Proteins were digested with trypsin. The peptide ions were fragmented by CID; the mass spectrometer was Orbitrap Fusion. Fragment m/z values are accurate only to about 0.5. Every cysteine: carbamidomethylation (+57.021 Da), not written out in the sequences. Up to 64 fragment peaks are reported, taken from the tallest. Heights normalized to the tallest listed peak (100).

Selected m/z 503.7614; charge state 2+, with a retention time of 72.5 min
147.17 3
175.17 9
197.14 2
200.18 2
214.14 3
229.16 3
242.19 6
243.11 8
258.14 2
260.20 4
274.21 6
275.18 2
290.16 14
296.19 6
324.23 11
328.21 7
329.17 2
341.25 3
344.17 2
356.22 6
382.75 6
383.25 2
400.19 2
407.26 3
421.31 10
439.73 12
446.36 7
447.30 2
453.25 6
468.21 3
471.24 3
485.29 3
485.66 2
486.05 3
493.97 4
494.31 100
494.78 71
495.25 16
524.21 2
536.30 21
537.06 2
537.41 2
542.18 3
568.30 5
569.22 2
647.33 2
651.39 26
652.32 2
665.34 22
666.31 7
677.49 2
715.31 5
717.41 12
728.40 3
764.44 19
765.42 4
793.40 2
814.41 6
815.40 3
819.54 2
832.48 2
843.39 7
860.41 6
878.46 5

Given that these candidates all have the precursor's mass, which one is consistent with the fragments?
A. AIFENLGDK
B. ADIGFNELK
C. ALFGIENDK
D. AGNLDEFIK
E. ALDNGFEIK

D (AGNLDEFIK).

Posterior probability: 0.99
Annotated peaks: 147.17 = y(1); 242.19 = y(2)-H2O; 243.11 = b(3); 260.20 = y(2); 328.21 = a(4); 356.22 = b(4); 382.75 = y(6)²⁺; 407.26 = y(3); 439.73 = y(7)²⁺; 453.25 = b(5)-H2O; 468.21 = y(8)²⁺; 471.24 = b(5); 494.31 = prec-H2O²⁺; 536.30 = y(4); 651.39 = y(5); 652.32 = y(5) 13C; 764.44 = y(6); 765.42 = y(6) 13C; 843.39 = b(8)-NH3; 878.46 = y(7)